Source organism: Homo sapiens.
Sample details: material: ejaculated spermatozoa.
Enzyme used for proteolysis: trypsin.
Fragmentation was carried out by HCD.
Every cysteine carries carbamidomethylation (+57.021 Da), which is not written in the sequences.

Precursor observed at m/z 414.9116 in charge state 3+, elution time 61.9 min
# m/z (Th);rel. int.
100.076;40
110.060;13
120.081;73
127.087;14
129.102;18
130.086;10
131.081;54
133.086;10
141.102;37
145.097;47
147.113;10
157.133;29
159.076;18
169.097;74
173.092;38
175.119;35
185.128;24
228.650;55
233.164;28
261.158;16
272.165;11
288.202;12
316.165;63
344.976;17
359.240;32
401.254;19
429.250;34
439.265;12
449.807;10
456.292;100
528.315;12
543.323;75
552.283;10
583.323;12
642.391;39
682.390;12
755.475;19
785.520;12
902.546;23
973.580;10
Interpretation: ATPAFLVSPALR (secure)
Theoretical neutral mass: 1241.7132 Da
From protein: Izumo sperm-egg fusion protein 4 (IZUMO4, Q1ZYL8)
Organism: Homo sapiens
Observed mass: 1241.713 Da
Order not fixed by the main ion series: A1-T2
Fragment ions:
- 120.08: F immonium
- 141.10: int PA-CO
- 145.10: a2
- 157.13: int AL-CO
- 169.10: int PA
- 173.09: b2
- 175.12: y1
- 185.13: int AL
- 228.65: y4^2+
- 233.16: int FL-CO
- 261.16: int FL
- 272.17: y5^2+
- 288.20: y2
- 316.17: int PAF
- 359.24: y3
- 429.25: int PAFL
- 439.27: y4-NH3
- 456.29: y4
- 528.32: int PAFLV
- 543.32: y5
- 583.32: b6-H2O
- 642.39: y6
- 682.39: b7-H2O
- 755.48: y7
- 902.55: y8
- 973.58: y9